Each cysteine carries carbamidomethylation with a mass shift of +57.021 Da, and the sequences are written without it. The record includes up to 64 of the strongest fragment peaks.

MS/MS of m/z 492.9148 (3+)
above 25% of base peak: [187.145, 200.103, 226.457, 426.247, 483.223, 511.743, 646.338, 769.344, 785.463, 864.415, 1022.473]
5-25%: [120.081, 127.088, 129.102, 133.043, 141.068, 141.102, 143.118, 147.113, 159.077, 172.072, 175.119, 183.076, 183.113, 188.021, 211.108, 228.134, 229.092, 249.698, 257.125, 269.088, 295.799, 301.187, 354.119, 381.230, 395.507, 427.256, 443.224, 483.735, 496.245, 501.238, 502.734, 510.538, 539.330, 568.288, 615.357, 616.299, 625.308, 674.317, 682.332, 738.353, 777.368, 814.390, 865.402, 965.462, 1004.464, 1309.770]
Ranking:
  LNGGLGTSMGCKGPK, probability 99%
Mods: only the fixed ones; Elemental formula: C60H105N19O20S2; Mass error: +0.1 ppm; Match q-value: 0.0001; Organism: Homo sapiens; Neutral mass: 1475.723 Da
Ion assignments: 129.102 (y1-18) | 133.043 (Imm-C(cam)) | 147.113 (y1) | 211.108 (b2-17) | 228.134 (b2) | 229.092 (NGG internal) | 301.187 (y3) | 483.223 (y9^2) | 502.734 (y10-18^2) | 511.743 (y10^2) | 568.288 (y11^2) | 616.299 (y13-18^2) | 625.308 (y13^2) | 646.338 (y6) | 682.332 (y14^2) | 777.368 (y7) | 814.390 (b9-17) | 864.415 (y8) | 965.462 (y9) | 1004.464 (y10-18) | 1022.473 (y10)

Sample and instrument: organism=Homo sapiens. The sample: material: decellularized placental extracellular matrix. Digestion of the proteins employed trypsin. Instrument used: Orbitrap Exploris 480.